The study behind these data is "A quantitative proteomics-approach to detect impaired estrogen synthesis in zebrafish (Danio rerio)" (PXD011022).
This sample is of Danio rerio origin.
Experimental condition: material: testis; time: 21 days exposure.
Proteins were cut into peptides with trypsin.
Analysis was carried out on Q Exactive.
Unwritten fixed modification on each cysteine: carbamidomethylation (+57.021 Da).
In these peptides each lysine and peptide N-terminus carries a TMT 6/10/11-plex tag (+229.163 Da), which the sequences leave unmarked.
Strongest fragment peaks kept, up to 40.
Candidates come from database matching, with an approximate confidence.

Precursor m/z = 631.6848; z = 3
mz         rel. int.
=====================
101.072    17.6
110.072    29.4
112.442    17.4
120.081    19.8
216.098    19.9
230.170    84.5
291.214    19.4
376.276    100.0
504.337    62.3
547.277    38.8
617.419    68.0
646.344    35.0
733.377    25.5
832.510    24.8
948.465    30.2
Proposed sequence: MEGVSSQLSQLQK [0.99]
Mods: only the fixed ones
Calculated mass: 1892.0443 Da
Share of listed intensity explained: 86%
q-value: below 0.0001
Order not fixed by the main ion series: M1-G3, S6-Q7, S9-Q10
Fragment annotation:
376.276 y(1)
504.337 y(2)
617.419 y(3)
832.510 y(5)
547.277 b(3)
646.344 b(4)
733.377 b(5)
948.465 b(7)
216.098 internal SQ
101.072 imm. Q
230.170 whole tag